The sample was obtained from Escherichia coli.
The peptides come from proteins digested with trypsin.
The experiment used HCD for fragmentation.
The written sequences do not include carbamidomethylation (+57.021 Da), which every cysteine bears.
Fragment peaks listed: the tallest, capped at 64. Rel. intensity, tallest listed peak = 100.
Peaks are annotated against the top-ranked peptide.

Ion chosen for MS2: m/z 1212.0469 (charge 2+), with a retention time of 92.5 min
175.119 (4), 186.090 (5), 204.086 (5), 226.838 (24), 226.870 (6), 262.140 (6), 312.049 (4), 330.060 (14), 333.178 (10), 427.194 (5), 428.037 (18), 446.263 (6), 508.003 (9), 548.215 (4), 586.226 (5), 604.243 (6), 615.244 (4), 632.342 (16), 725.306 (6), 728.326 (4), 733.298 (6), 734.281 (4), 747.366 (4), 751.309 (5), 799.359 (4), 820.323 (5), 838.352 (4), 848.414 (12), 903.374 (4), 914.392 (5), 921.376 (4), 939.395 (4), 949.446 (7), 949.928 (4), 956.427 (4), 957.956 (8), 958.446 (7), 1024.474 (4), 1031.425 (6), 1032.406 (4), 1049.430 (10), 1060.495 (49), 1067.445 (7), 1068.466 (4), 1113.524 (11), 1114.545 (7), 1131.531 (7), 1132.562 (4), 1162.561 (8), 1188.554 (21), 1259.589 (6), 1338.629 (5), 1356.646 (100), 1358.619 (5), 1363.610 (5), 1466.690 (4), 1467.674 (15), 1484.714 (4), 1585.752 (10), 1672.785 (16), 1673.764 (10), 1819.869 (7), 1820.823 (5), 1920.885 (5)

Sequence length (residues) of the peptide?
It contains 23 residues.

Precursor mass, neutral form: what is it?
With 1.00728 as the proton mass, (m/z − 1.00728) × 2 = 2422.079 Da.

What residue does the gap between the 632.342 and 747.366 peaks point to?
The interval measures 115.024 and matches aspartate (D), residue mass 115.027.

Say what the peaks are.
- 1356.646: y13
- 1060.495: y9
- 1188.554: y11
- 1672.785: y16
- 632.342: y5
- 1467.674: y14-NH3
- 848.414: y7
- 1113.524: y10-H2O
- 1585.752: y15
- 333.178: y3
- 1049.430: b10-H2O
- 1067.445: b10
- 1131.531: y10
- 1819.869: y17
- 733.298: b7-H2O
- 446.263: y4
- 1259.589: y12
- 262.140: y2
- 604.243: b6
- 751.309: b7
- 1338.629: y13-H2O
- 820.323: b8-H2O
- 1363.610: b14
- 1920.885: y18
- 586.226: b6-H2O
- 186.090: b2
- 921.376: b9-H2O
- 728.326: internal PDTDWL
- 1484.714: y14
- 1466.690: y14-H2O
- 747.366: y6
- 734.281: b7-NH3
- 838.352: b8
- 615.244: internal PDTDW
- 939.395: b9

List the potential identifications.
GQEGMTFSTQPAGAPDTDWLADK 99%

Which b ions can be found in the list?
b2, b6, b7, b8, b9, b10 and b14.

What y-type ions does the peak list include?
y2, y3, y4, y5, y6, y7, y9, y10, y11, y12, y13, y14, y15, y16, y17 and y18.

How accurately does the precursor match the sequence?
The computed m/z is 1212.0446; the error is therefore +1.9 ppm.